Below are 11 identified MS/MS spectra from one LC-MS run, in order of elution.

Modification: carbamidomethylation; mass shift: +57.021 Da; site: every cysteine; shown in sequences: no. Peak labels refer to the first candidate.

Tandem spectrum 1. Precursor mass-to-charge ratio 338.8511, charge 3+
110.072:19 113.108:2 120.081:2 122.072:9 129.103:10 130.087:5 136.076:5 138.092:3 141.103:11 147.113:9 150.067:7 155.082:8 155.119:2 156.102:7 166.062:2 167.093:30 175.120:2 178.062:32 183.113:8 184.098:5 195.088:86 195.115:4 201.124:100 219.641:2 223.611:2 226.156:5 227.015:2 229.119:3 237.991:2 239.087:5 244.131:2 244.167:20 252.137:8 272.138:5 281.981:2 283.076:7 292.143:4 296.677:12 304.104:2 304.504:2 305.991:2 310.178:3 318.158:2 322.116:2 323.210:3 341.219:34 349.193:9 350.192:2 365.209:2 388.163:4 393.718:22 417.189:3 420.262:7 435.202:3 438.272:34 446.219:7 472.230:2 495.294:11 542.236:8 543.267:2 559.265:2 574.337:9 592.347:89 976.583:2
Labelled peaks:
  147.113 y1+
  244.167 y2+
  341.219 y3+
  438.272 y4+
  219.641 y4++
  495.294 y5+
  592.347 y6+
  296.677 y6++
  365.209 y7++
  393.718 y8++
  229.119 b2+
  129.103 y1-H2O+
  130.087 y1-NH3+
  226.156 y2-H2O+
  323.210 y3-H2O+
  420.262 y4-H2O+
  559.265 b6-H2O+
  201.124 a2+
  155.082 PG internal
  167.093 GH-CO internal
  195.088 GH internal
  195.115 PP internal
  252.137 PGP internal
  292.143 GHP internal
  110.072 imm(H)
Candidate: DLGHPGPPPK
Certainty: 99%
Molecular formula: C46H71N13O13 | Matched intensity: 73% | Species: Homo sapiens

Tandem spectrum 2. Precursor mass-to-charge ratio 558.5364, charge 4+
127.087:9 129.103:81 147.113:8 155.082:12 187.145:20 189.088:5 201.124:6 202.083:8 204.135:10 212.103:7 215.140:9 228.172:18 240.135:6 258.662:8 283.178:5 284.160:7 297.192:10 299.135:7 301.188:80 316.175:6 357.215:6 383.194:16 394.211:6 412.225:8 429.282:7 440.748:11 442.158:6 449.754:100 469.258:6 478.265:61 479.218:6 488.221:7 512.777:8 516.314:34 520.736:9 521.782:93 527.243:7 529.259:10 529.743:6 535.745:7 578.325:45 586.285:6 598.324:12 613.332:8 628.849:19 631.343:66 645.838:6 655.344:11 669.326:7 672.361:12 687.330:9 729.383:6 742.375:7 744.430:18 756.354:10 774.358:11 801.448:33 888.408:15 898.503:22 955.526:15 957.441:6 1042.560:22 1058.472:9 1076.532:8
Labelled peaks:
  147.113 y1+
  204.135 y2+
  301.188 y3+
  429.282 y4+
  516.314 y5+
  258.662 y5++
  631.343 y6+
  316.175 y6++
  744.430 y7+
  801.448 y8+
  898.503 y9+
  449.754 y9++
  955.526 y10+
  478.265 y10++
  1042.560 y11+
  521.782 y11++
  578.325 y12++
  628.849 y13++
  672.361 y14++
  729.383 y15++
  228.172 b2+
  357.215 b3+
  529.259 b5+
  586.285 b6+
  687.330 b7+
  774.358 b8+
  888.408 b9+
  488.221 b10++
  129.103 y1-H2O+
  283.178 y3-H2O+
  284.160 y3-NH3+
  613.332 y6-H2O+
  440.748 y9-H2O++
  469.258 y10-H2O++
  512.777 y11-H2O++
  669.326 b7-H2O+
  756.354 b8-H2O+
  957.441 b10-H2O+
  479.218 b10-H2O++
  1058.472 b11-H2O+
  529.743 b11-H2O++
  127.087 GP-CO internal
  155.082 GP internal
  187.145 TL-CO internal
  189.088 TS internal
  201.124 LS internal
  202.083 SN internal
  212.103 GPG internal
  215.140 TL internal
  299.135 SGPG internal
  383.194 PGLD internal
  598.324 PGLDSK internal
Candidate: VKEGN[Deamidated]GTSNSTLSGPGLDSKPGK
Certainty: 99%
Molecular formula: C92H155N27O37 | Matched intensity: 92% | Species: Homo sapiens

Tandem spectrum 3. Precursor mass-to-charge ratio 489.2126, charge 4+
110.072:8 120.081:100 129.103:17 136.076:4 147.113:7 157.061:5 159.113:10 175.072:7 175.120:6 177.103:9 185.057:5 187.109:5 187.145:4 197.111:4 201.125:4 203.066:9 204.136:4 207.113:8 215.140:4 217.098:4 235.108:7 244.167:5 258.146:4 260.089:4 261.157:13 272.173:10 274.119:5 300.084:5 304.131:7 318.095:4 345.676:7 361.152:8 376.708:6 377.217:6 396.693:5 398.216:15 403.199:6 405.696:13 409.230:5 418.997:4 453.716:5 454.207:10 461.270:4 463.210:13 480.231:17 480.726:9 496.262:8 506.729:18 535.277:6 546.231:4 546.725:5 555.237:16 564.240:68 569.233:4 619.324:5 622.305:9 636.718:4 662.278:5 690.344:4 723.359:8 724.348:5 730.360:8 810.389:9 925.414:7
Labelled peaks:
  147.113 y1+
  204.136 y2+
  261.157 y3+
  398.216 y4+
  535.277 y5+
  622.305 y6+
  723.359 y7+
  810.389 y8+
  405.696 y8++
  925.414 y9+
  463.210 y9++
  506.729 y10++
  564.240 y11++
  235.108 b2+
  129.103 y1-H2O+
  187.109 y2-NH3+
  396.693 y8-H2O++
  454.207 y9-H2O++
  555.237 y11-H2O++
  217.098 b2-H2O+
  304.131 b3-H2O+
  403.199 b4-H2O+
  662.278 b7-H2O+
  207.113 a2+
  157.061 SS-H2O internal
  175.072 SS internal
  185.057 SD-H2O internal
  203.066 SD internal
  260.089 SDG internal
  300.084 N[Deamidated]SD-H2O internal
  318.095 N[Deamidated]SD internal
  110.072 imm(H)
  120.081 imm(F)
Candidate: FSSVSDGFN[Deamidated]SDSTSHHGGK
Certainty: 99%
Molecular formula: C81H116N24O33 | Matched intensity: 70% | Species: Homo sapiens

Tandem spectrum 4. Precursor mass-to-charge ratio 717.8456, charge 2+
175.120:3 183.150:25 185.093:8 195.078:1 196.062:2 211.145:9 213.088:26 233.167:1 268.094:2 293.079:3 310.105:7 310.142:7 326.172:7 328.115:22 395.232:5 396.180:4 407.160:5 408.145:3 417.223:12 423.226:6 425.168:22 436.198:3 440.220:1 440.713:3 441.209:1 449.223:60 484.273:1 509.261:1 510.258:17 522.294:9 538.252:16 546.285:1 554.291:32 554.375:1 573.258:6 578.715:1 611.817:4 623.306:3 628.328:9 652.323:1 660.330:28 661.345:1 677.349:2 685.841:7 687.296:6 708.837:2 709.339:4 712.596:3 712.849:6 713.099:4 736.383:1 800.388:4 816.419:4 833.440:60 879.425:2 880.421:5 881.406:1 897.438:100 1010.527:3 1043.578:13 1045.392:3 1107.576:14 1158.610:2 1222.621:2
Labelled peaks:
  175.120 y1+
  436.198 y3+
  573.258 y4+
  687.296 y5+
  800.388 y6+
  897.438 y7+
  449.223 y7++
  1010.527 y8+
  1107.576 y9+
  554.291 y9++
  660.330 y11++
  213.088 b2+
  328.115 b3+
  425.168 b4+
  538.252 b5+
  509.261 y4-CH4SO+
  623.306 y5-CH4SO+
  736.383 y6-CH4SO+
  833.440 y7-CH4SO+
  417.223 y7-CH4SO++
  440.713 y7-NH3++
  1043.578 y9-CH4SO+
  522.294 y9-CH4SO++
  1158.610 y10-CH4SO+
  628.328 y11-CH4SO++
  195.078 b2-H2O+
  310.105 b3-H2O+
  407.160 b4-H2O+
  185.093 a2+
  510.258 a5+
  708.837 prec-H2O++
  183.150 PI-CO internal
  211.145 PI internal
  310.142 PDP internal
  326.172 DPI internal
  423.226 PDPI internal
  709.339 prec-H2O++ iso1
Candidate: DPDPIPLNHNM[Oxidation]R
Certainty: 99%
Molecular formula: C60H95N19O20S | Matched intensity: 88% | Species: Homo sapiens

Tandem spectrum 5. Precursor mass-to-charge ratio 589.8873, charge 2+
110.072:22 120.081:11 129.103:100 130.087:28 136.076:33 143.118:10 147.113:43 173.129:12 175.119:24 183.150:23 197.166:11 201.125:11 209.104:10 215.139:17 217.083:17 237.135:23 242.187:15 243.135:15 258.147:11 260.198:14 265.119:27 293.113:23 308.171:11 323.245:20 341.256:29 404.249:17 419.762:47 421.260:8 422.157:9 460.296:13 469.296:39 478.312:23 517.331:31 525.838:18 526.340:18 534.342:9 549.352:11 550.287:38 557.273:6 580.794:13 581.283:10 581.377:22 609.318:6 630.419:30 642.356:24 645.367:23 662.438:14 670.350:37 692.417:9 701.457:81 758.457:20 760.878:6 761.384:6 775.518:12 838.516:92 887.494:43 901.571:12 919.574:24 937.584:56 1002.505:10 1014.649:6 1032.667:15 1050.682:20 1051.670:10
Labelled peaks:
  147.113 y1+
  260.198 y2+
  404.249 y4+
  517.331 y5+
  630.419 y6+
  701.457 y7+
  838.516 y8+
  419.762 y8++
  937.584 y9+
  469.296 y9++
  525.838 y10++
  242.187 b2+
  341.256 b3+
  478.312 b4+
  549.352 b5+
  662.438 b6+
  775.518 b7+
  919.574 b9+
  1032.667 b10+
  129.103 y1-H2O+
  130.087 y1-NH3+
  323.245 b3-H2O+
  901.571 b9-H2O+
  1014.649 b10-H2O+
  581.377 prec-NH3++
  173.129 SL-CO internal
  201.125 SL internal
  209.104 HA internal
  237.135 VH internal
  258.147 IGS internal
  308.171 VHA internal
  421.260 LVHA internal
  110.072 imm(H)
  526.340 y10++ iso1
Candidate: KLVHAIIGSLK
Certainty: 99%
Molecular formula: C55H99N15O13 | Matched intensity: 64% | Species: Homo sapiens

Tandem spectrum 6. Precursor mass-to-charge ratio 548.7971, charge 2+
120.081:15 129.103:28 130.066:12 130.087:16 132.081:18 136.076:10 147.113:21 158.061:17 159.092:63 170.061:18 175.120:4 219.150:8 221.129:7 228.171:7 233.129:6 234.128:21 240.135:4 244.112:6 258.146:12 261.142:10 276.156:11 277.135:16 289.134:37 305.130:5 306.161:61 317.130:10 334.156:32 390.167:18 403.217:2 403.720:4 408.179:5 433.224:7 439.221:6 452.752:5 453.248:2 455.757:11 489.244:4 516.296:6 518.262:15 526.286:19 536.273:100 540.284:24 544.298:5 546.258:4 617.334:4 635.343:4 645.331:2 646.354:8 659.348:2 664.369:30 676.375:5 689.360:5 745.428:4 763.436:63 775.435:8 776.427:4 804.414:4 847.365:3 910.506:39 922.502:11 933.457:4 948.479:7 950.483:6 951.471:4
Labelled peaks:
  147.113 y1+
  276.156 y2+
  439.221 y3+
  536.273 y4+
  664.369 y5+
  763.436 y6+
  910.506 y7+
  455.757 y7++
  334.156 b2+
  433.224 b3+
  950.483 b7+
  129.103 y1-H2O+
  130.087 y1-NH3+
  258.146 y2-H2O+
  518.262 y4-H2O+
  646.354 y5-H2O+
  745.428 y6-H2O+
  544.298 b4-NH3+
  804.414 b6-NH3+
  933.457 b7-NH3+
  306.161 a2+
  540.284 prec-NH3++
  228.171 VK internal
  390.167 PYE internal
  120.081 imm(F)
  136.076 imm(Y)
  159.092 imm(W)
Candidate: WFVKPYEK
Certainty: 99%
Molecular formula: C56H77N11O12 | Matched intensity: 67% | Species: Homo sapiens

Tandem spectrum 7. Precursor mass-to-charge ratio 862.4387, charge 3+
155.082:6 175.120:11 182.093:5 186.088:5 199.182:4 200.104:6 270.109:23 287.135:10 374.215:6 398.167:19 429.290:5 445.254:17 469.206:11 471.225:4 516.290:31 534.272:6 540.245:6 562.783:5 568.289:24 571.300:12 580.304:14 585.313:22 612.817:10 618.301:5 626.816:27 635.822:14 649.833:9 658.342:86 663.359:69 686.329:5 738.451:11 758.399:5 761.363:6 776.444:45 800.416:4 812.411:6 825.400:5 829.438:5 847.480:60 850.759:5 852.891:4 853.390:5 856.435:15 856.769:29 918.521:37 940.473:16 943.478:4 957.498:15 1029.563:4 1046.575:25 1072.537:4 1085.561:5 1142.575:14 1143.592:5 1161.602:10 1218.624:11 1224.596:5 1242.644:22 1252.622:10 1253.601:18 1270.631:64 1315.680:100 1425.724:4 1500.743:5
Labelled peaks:
  175.120 y1+
  374.215 y3+
  445.254 y4+
  516.290 y5+
  663.359 y6+
  776.444 y7+
  847.480 y8+
  918.521 y9+
  1046.575 y10+
  1161.602 y11+
  1218.624 y12+
  1315.680 y13+
  658.342 y13++
  1500.743 y15+
  200.104 b2+
  585.313 b5+
  829.438 b7+
  957.498 b8+
  1085.561 b9+
  1142.575 b10+
  1270.631 b11+
  635.822 b11++
  1029.563 y10-NH3+
  1143.592 y11-H2O+
  649.833 y13-NH3++
  1425.724 y14-H2O+
  943.478 y18-H2O++
  182.093 b2-H2O+
  568.289 b5-NH3+
  812.411 b7-NH3+
  940.473 b8-NH3+
  534.272 b9-H2O++
  562.783 b10-H2O++
  1252.622 b11-H2O+
  1253.601 b11-NH3+
  626.816 b11-H2O++
  761.363 b14-H2O++
  825.400 b15-H2O++
  1242.644 a11+
  856.435 prec-H2O+++
  856.769 prec-NH3+++
  155.082 PG internal
  186.088 QG internal
  270.109 PGD internal
  398.167 QPGD internal
  469.206 PGDQA internal
  540.245 PGDQAA internal
  686.329 PFQQGQ internal
Candidate: QAQTRPFQQGQPGDQAALFAAQAR
Certainty: 99%
Molecular formula: C111H173N37O35 | Matched intensity: 90% | Species: Homo sapiens

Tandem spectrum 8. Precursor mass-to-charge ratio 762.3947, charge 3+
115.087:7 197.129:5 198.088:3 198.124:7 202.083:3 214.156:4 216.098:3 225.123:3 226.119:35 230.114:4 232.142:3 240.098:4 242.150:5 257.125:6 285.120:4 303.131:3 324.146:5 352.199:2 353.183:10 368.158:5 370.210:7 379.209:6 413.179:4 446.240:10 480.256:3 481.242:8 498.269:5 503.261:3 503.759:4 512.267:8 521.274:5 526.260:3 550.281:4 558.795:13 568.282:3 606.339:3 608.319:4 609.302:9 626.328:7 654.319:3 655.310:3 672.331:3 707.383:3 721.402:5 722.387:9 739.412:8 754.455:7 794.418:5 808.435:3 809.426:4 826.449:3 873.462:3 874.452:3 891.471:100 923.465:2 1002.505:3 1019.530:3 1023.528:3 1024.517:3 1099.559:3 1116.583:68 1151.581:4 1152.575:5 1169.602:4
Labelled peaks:
  232.142 y2+
  379.209 y3+
  606.339 y5+
  707.383 y6+
  794.418 y7+
  891.471 y8+
  446.240 y8++
  1019.530 y9+
  1116.583 y10+
  558.795 y10++
  242.150 b2+
  370.210 b3+
  498.269 b4+
  626.328 b5+
  739.412 b6+
  826.449 b7+
  1169.602 b10+
  873.462 y8-H2O+
  874.452 y8-NH3+
  1002.505 y9-NH3+
  1099.559 y10-NH3+
  550.281 y10-NH3++
  225.123 b2-NH3+
  352.199 b3-H2O+
  353.183 b3-NH3+
  480.256 b4-H2O+
  481.242 b4-NH3+
  608.319 b5-H2O+
  609.302 b5-NH3+
  721.402 b6-H2O+
  722.387 b6-NH3+
  808.435 b7-H2O+
  809.426 b7-NH3+
  923.465 b8-NH3+
  1023.528 b9-H2O+
  1024.517 b9-NH3+
  1151.581 b10-H2O+
  1152.575 b10-NH3+
  214.156 a2+
  198.088 NT-H2O internal
  198.124 QP-CO internal
  202.083 SN internal
  216.098 NT internal
  226.119 QP internal
  230.114 TQ internal
  257.125 QQ internal
  285.120 SNT-H2O internal
  303.131 SNT internal
Candidate: QLQQQLSNTQPQPSTNIFGR
Certainty: 99%
Molecular formula: C97H157N31O33 | Matched intensity: 86% | Species: Homo sapiens

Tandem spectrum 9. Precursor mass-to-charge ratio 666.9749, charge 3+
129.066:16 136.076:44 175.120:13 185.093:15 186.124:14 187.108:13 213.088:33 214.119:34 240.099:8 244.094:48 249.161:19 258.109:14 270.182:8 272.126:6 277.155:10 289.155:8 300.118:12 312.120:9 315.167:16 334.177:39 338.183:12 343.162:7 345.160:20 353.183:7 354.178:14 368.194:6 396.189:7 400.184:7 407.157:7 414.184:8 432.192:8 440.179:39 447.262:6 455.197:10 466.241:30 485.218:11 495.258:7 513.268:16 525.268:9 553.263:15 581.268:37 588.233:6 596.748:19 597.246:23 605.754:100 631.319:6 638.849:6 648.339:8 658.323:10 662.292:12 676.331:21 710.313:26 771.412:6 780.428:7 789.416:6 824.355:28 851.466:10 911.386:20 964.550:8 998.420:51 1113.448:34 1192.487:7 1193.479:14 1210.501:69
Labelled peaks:
  175.120 y1+
  338.183 y2+
  466.241 y3+
  581.268 y4+
  710.313 y5+
  824.355 y6+
  911.386 y7+
  998.420 y8+
  1113.448 y9+
  1210.501 y10+
  605.754 y10++
  662.292 y11++
  129.066 b2+
  244.094 b3+
  343.162 b4+
  400.184 b5+
  513.268 b6+
  676.331 b7+
  789.416 b8+
  1192.487 y10-H2O+
  1193.479 y10-NH3+
  596.748 y10-H2O++
  597.246 y10-NH3++
  495.258 b6-H2O+
  658.323 b7-H2O+
  771.412 b8-H2O+
  315.167 a4+
  648.339 a7+
  185.093 PD-CO internal
  213.088 PD internal
  249.161 LY-CO internal
  270.182 VGL internal
  272.126 DVG internal
  277.155 LY internal
  300.118 PDS internal
  334.177 GLY internal
  407.157 DQY internal
  447.262 GLYI internal
  136.076 imm(Y)
Candidate: GADVGLYIPDSSNEDQYR
Certainty: 99%
Molecular formula: C85H127N23O33 | Matched intensity: 75% | Species: Homo sapiens

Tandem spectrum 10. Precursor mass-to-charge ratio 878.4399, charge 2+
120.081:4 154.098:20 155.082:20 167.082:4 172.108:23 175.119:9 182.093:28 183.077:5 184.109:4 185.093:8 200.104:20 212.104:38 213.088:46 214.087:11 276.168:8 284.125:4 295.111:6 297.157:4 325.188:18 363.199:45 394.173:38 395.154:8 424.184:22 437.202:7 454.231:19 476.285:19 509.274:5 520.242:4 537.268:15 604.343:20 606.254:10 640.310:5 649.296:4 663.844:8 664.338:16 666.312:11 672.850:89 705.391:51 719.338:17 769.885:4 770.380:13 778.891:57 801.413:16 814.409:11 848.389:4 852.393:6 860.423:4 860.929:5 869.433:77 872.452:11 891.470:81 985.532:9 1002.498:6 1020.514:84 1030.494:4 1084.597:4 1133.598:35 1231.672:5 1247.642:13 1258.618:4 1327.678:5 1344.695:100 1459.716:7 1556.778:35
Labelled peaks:
  175.119 y1+
  276.168 y2+
  363.199 y3+
  476.285 y4+
  604.343 y5+
  705.391 y6+
  891.470 y7+
  1020.514 y8+
  1133.598 y9+
  1247.642 y10+
  1344.695 y11+
  672.850 y11++
  1459.716 y12+
  1556.778 y13+
  778.891 y13++
  814.409 y14++
  200.104 b2+
  297.157 b3+
  1002.498 y8-H2O+
  1327.678 y11-NH3+
  663.844 y11-H2O++
  664.338 y11-NH3++
  769.885 y13-H2O++
  770.380 y13-NH3++
  182.093 b2-H2O+
  183.077 b2-NH3+
  394.173 b4-H2O+
  395.154 b4-NH3+
  606.254 b6-NH3+
  719.338 b7-NH3+
  848.389 b8-NH3+
  172.108 a2+
  869.433 prec-H2O++
  184.109 PN-CO internal
  185.093 PD-CO internal
  212.104 PN internal
  213.088 PD internal
  284.125 APD internal
  325.188 PNL internal
  424.184 PDPN internal
  454.231 PNLE internal
  537.268 PDPNL internal
  640.310 PNLEW internal
  666.312 PDPNLE internal
Candidate: QAPDPNLEWTQISTR
Certainty: 99%
Molecular formula: C76H118N22O26 | Matched intensity: 88% | Species: Homo sapiens

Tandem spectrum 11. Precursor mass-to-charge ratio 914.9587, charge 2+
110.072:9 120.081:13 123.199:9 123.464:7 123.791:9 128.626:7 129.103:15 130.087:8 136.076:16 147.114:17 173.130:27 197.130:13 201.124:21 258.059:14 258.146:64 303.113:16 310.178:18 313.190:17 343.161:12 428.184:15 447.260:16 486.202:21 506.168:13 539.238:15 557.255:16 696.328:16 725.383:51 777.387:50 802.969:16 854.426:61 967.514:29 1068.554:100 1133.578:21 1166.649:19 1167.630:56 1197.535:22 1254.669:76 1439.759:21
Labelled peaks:
  147.114 y1+
  310.178 y2+
  725.383 y7+
  854.426 y8+
  967.514 y9+
  1068.554 y10+
  1167.630 y11+
  1254.669 y12+
  201.124 b2+
  258.146 b3+
  129.103 y1-H2O+
  130.087 y1-NH3+
  777.387 y15-H2O++
  486.202 b5-H2O+
  173.130 a2+
  136.076 imm(Y)
Candidate: SLGMN[Deamidated]ASVTIEGTSAVYK
Certainty: 90%
Competing matches: SLGMNASVTIEGTSAVYK selected as M+1 (confidence 10%)
The extra dalton could be deamidation or an isotope peak.
Molecular formula: C78H129N19O29S | Matched intensity: 67% | Species: Homo sapiens

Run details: Sample: Homo sapiens. Proteolysis was carried out with trypsin. Fragment ions were generated by HCD.